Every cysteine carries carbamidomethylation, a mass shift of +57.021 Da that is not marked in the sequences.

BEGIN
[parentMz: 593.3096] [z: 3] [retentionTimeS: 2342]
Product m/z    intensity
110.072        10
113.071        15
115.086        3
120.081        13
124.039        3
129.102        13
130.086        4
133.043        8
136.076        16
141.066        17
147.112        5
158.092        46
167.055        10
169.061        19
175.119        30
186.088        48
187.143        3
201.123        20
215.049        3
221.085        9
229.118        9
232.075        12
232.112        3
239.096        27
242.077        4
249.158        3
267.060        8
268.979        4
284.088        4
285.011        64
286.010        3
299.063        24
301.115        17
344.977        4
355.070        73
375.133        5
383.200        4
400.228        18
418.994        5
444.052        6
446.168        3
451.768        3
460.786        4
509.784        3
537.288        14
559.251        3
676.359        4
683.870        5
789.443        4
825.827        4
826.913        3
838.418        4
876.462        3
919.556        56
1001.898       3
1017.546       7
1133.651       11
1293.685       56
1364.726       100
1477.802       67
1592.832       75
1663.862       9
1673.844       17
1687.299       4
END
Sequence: NADIACVDIIRHPQR
Assignment confidence: 0.99
Calculated monoisotopic mass: 1776.9053 Da; Cleavages seen: 10 of 14; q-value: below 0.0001; Neutral mass: 1776.907 Da
Assigned peaks: immonium H = 110.072, immonium C(cam) = 133.043, a2 = 158.092, b2-NH3 = 169.061, y1 = 175.119, b2 = 186.088, int. DI-CO = 201.123, int. DI = 229.118, int. AC = 232.075, b3-NH3 = 284.088, b3 = 301.115, int. CVD = 375.133, y3-NH3 = 383.200, y3 = 400.228, int. ACVD = 446.168, y7-NH3²⁺ = 451.768, y4 = 537.288, y5-NH3 = 676.359, y6-NH3 = 789.443, y7 = 919.556, y9 = 1133.651, y10 = 1293.685, y11 = 1364.726, y12 = 1477.802, y13 = 1592.832, y14 = 1663.862

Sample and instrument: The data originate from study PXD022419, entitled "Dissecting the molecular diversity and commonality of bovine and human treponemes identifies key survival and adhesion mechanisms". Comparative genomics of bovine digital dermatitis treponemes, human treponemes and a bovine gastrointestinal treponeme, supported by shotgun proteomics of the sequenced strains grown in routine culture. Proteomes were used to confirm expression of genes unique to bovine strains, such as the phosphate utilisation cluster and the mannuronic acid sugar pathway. The sample: material: cell pellet. Proteolysis: trypsin. Note that the instrument was Q Exactive.